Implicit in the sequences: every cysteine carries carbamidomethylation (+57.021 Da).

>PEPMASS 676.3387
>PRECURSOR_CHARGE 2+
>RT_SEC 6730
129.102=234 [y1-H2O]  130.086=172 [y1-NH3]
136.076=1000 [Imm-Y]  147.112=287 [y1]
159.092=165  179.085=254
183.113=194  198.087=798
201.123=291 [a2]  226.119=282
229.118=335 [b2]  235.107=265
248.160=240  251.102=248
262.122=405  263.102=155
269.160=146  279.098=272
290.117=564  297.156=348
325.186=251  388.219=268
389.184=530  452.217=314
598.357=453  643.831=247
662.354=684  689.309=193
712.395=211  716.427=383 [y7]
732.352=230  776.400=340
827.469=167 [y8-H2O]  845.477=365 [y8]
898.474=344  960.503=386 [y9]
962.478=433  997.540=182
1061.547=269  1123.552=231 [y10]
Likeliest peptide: LDYDEGTAQVLK
ID confidence: 0.90
Formula: C59H94N14O22 | Theoretical neutral mass: 1350.6667 Da | Precursor mass error: -2.9 ppm | Share of listed intensity explained: 29% | Backbone bonds with an ion: 5 of 11 | Protein: STI1 domain-containing protein (LOC112272981, A0A7I4C320) | Residues: 241-252 | Observed mass: 1350.663 Da | Residues the ladder does not order: L1-D2, G6-L11

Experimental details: The analysed material came from Physcomitrium patens. Experimental condition: material: protonema; treatment: low light; mixed genotypes: wild type background (plastid roGFP2 sensor line) and gr1 knockout. The digesting enzyme was trypsin. Peptides were fragmented with HCD and the spectra were recorded on Q Exactive.